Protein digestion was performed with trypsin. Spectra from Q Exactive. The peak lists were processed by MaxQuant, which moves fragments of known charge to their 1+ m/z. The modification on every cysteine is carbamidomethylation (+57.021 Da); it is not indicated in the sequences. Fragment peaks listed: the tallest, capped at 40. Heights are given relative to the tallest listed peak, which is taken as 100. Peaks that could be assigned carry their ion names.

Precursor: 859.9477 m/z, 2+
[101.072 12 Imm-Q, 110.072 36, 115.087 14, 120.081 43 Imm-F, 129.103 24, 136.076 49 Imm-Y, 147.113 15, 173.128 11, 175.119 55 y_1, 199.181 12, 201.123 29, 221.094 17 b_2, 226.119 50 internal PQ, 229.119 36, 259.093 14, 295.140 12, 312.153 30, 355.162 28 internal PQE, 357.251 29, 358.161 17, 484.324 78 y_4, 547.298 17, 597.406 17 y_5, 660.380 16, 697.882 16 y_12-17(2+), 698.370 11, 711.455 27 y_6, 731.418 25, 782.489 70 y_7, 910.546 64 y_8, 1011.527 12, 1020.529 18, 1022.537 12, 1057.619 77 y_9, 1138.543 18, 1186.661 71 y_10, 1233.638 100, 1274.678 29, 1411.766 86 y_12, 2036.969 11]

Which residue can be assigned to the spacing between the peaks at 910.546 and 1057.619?
Gap 147.073: phenylalanine (F), residue mass 147.068.

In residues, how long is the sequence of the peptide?
15 residues in total.

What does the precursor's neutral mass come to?
First m/z − 1.00728, then × 2: 1717.881 Da.

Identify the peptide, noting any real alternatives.
  YGSPQEFQANLPVIR | 0.99

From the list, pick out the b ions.
b2.

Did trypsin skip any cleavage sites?
Zero missed sites.

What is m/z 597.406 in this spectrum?
Identity of m/z 597.406: y_5 - the last 5 residues (LPVIR), charge 1+.

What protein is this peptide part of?
Peptidase, putative (Tb08.10K10.800, Q57YQ9), residues 1046 to 1060.